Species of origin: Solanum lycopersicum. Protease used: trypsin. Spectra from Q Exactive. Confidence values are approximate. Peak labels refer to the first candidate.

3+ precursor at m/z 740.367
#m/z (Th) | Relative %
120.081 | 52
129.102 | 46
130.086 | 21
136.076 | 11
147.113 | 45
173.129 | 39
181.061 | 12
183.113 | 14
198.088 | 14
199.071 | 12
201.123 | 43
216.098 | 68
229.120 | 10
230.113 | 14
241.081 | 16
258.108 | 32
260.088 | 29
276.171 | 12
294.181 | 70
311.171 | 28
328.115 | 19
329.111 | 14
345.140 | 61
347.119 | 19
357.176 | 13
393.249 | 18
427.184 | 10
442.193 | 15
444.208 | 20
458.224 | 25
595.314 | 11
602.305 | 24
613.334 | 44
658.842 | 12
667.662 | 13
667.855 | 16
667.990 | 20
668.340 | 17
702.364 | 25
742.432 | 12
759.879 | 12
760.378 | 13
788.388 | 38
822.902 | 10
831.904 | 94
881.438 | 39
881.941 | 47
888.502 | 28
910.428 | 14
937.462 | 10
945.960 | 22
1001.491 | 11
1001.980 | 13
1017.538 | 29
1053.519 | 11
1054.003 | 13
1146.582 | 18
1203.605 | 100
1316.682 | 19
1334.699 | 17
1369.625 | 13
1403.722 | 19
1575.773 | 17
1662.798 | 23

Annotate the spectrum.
[(147.11, "y1"), (294.18, "y2"), (393.25, "y3"), (613.33, "y5"), (888.50, "y7"), (1017.54, "y8"), (1146.58, "y9"), (1203.61, "y10"), (602.31, "y10++"), (1316.68, "y11"), (658.84, "y11++"), (1403.72, "y12"), (702.36, "y12++"), (759.88, "y13++"), (1575.77, "y14"), (788.39, "y14++"), (1662.80, "y15"), (831.90, "y15++"), (881.44, "y16++"), (945.96, "y17++"), (201.12, "b2"), (458.22, "b4"), (129.10, "y1-H2O"), (130.09, "y1-NH3"), (276.17, "y2-H2O"), (822.90, "y15-H2O++"), (183.11, "b2-H2O"), (311.17, "b3-H2O"), (173.13, "a2"), (198.09, "int SQ-H2O"), (216.10, "int SQ"), (229.12, "int EV"), (230.11, "int QE-CO"), (258.11, "int QE"), (260.09, "int SGD"), (345.14, "int SQE"), (347.12, "int SGDS"), (357.18, "int QEV"), (444.21, "int SQEV"), (120.08, "immonium F"), (136.08, "immonium Y"), (760.38, "y13++ iso1"), (881.94, "y16++ iso1")]

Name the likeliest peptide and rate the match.
ISQEVSGDSLGEEFKGYVFK
Confidence in the match: 0.99

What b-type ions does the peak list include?
b2 and b4.